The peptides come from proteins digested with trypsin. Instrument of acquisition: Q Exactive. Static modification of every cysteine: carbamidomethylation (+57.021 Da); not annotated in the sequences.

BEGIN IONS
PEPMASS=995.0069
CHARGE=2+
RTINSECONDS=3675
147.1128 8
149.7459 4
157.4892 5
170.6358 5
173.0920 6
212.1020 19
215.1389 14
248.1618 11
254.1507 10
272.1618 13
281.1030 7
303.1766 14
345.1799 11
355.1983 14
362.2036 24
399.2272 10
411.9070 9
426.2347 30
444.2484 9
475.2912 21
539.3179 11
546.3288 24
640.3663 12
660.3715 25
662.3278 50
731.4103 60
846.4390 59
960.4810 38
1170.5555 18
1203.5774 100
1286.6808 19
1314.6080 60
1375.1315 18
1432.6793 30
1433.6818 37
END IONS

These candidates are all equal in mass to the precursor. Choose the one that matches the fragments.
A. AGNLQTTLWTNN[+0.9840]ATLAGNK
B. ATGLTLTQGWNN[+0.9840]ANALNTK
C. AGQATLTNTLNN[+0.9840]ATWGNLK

The answer is B. Ion matches (b and y): 1 for A, 13 for B and 1 for C.

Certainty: very likely
Peaks accounted for: 147.1128 (y1); 173.0920 (b2); 212.1020 (b3-H2O); 215.1389 (internal LT); 248.1618 (y2); 254.1507 (internal TGL-H2O); 272.1618 (internal TGL); 345.1799 (y3-NH3); 362.2036 (y3); 426.2347 (b5-H2O); 444.2484 (b5); 475.2912 (y4); 539.3179 (b6-H2O); 546.3288 (y5); 640.3663 (b7-H2O); 660.3715 (y6); 731.4103 (y7); 846.4390 (y8); 960.4810 (y9); 1203.5774 (y11); 1314.6080 (y12-NH3); 1432.6793 (y13); 1433.6818 (y13 iso1)